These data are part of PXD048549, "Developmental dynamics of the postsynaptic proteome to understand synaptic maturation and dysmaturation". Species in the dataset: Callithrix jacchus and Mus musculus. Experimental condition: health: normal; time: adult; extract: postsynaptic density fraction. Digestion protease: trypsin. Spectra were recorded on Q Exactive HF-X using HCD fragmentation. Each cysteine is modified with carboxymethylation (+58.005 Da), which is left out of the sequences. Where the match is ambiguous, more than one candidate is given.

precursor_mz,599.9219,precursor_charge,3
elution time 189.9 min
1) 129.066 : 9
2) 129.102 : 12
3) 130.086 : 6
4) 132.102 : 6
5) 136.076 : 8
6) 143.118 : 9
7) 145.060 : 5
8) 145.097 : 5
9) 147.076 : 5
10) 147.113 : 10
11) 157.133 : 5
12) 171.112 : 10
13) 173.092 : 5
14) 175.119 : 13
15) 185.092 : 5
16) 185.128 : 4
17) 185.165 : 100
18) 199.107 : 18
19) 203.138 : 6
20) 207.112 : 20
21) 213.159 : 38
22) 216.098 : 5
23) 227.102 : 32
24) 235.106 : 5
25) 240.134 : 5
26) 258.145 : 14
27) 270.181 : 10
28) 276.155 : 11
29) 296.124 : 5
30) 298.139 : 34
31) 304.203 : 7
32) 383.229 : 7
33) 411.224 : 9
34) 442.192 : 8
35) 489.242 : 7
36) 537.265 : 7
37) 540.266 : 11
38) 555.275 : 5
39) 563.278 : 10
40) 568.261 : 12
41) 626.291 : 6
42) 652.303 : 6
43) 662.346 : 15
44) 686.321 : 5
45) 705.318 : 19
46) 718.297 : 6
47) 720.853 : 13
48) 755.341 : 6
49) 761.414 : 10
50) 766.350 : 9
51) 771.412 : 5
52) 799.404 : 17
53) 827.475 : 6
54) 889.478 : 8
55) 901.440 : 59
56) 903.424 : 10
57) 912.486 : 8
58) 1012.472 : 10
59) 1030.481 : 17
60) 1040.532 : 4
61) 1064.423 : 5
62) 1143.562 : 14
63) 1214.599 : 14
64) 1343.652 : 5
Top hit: GASFEELCHNYAQDR - good
Chemical formula: C75H108N22O28S
Error: +0.8 ppm
Intensity explained: 9%
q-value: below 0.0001
Residues whose order the peaks leave open: G1-A2, E5-L7, C8-H9, A12-D14
Fragment assignments:
ion	m/z
b2	129.066
imm Y	136.076
y1	175.119
b3	216.098
y4	489.242
y5	652.303
y11(2+)	718.297
y6	766.350
y8	1064.423